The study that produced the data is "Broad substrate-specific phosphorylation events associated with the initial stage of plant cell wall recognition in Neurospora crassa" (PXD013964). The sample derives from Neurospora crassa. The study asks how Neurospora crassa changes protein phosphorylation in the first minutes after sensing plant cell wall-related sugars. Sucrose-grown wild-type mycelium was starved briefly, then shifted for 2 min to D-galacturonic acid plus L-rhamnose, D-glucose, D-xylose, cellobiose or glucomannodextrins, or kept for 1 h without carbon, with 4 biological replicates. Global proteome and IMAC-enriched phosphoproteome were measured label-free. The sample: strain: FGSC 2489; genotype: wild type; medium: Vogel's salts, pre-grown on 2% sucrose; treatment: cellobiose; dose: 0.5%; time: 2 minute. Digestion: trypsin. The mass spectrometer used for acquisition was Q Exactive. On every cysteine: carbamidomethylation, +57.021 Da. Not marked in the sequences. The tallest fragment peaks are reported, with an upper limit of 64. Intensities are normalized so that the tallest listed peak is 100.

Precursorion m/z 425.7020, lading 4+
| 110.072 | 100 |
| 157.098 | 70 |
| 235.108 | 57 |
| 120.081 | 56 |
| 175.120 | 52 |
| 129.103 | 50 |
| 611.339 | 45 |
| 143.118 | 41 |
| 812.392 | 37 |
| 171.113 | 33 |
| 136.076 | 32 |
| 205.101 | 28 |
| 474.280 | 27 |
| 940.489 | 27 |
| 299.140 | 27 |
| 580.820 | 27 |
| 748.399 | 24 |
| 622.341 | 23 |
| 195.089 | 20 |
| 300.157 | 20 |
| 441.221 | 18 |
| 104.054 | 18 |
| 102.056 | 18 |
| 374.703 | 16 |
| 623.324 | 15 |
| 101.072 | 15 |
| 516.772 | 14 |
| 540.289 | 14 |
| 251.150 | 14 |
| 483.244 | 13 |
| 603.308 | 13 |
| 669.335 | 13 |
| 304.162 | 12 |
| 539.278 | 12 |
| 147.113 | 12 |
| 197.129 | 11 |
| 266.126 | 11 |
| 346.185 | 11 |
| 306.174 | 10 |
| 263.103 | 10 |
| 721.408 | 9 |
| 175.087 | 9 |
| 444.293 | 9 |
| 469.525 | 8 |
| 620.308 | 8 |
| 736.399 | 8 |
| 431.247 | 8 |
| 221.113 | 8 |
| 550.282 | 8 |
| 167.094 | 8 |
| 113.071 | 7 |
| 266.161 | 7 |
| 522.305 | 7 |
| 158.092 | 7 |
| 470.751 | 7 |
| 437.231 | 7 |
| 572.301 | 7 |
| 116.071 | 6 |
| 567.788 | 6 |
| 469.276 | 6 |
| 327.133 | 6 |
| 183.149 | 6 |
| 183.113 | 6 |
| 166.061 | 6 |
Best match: TMDFAGHKE(me)EVHER
Probability correct: 85%
Modified residues: methylation on E9
Chemical formula: C72H110N22O24S
Calculated monoisotopic mass: 1698.7784 Da
Mass error: +0.3 ppm
Intensity explained: 37%
Bond coverage: 10 of 13
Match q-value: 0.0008
From protein: Ketol-acid reductoisomerase, mitochondrial (ilv-2, P38674)
Position in protein: 56-69
Protein's organism: Neurospora crassa
Order not shown by the fragments: T1-F4
Assignments: 102.056 (imm E), 104.054 (imm M), 110.072 (imm H), 120.081 (imm F), 158.092 (y1-NH3), 175.120 (y1), 205.101 (a2), 221.113 (y3 2+), 266.126 (internal-AGH), 304.162 (y2), 441.221 (y3), 470.751 (y7 2+), 539.278 (y8 2+), 540.289 (y4), 567.788 (y9 2+), 603.308 (y10 2+), 669.335 (y5), 812.392 (y6), 940.489 (y7)